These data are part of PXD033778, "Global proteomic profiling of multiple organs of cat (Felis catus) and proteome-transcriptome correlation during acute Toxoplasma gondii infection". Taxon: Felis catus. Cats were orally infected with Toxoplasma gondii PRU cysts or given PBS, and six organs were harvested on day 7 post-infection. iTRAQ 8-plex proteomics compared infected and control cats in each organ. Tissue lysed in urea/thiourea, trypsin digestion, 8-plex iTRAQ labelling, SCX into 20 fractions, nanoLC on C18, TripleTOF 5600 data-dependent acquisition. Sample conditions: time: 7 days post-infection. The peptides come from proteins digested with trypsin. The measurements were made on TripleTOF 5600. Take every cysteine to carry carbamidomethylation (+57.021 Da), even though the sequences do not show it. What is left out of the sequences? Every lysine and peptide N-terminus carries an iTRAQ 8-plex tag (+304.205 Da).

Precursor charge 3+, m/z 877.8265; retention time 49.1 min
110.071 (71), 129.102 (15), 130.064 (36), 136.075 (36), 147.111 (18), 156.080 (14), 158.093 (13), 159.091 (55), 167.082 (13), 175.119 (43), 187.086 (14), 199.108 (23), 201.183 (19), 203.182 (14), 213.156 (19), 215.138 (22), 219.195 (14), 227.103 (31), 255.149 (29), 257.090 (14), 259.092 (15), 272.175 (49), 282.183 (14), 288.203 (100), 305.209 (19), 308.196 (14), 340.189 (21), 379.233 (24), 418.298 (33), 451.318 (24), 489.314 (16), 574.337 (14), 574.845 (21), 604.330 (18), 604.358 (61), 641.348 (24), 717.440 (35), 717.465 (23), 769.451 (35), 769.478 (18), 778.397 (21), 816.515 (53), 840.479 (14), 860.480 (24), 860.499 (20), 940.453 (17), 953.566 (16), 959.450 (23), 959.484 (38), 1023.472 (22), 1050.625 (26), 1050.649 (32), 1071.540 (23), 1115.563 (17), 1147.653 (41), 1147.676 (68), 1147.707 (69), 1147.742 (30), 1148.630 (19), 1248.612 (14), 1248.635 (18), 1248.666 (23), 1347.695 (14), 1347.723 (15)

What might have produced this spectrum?
LADLVTTDDVHPPLAPVGLDLR (prob. 99%)

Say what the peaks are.
288.203 → y2
110.071 → immonium H
1147.676 → y11
604.358 → b3
816.515 → b5
175.119 → y1
717.440 → b4
769.451 → y7
418.298 → b1
1050.625 → y10
379.233 → int(PPLA)
1248.666 → b9
305.209 → intact tag
953.566 → y9
1347.723 → b10
308.196 → int(PPL)
574.337 → y11++
840.479 → y8
158.093 → y1-NH3

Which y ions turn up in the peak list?
y1, y2, y7, y8, y9, y10 and y11.

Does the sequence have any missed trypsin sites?
Zero missed sites.

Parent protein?
C3H1-type domain-containing protein (HELZ2, A0ABI7WUP9), residues 1883 to 1904.